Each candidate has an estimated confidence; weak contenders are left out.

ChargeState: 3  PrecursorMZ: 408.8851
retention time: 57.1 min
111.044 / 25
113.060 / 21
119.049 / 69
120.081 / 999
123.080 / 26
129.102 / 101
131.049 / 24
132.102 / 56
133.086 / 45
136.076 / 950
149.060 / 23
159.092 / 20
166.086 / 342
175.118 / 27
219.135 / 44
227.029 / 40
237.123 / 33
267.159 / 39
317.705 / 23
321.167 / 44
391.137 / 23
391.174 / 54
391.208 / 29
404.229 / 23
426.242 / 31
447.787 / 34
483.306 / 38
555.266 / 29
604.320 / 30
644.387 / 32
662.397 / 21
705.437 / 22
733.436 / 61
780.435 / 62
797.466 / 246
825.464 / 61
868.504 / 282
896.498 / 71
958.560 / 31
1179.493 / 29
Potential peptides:
1) KYRLTYAYF (99%)
Formula: C61H85N13O14
Intensity explained: 73%
Cleavages seen: 4 of 8
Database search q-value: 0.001
Protein match: Fibrinogen gamma chain (FGG, P02679)
Location: 299-307
Organism: Homo sapiens
Precursor neutral mass: 1223.633 Da
Order taken from the database: K1-T5
Fragment matches: 120.08 immonium F; 136.08 immonium Y; 166.09 y1; 868.50 a7; 797.47 a6; 896.50 b7; 825.46 b6; 644.39 b5-H2O; 404.23 b6-H2O^2; 662.40 b5

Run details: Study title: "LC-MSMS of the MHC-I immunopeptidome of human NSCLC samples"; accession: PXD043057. Sample origin: Homo sapiens. Recorded for this sample: material: lung tumor tissue; clinical group: non-small cell lung carcinoma; extract: MHC class I immunoprecipitation (W6/32), eluted peptides. No protease was added before measurement. Spectrometer: orbitrap.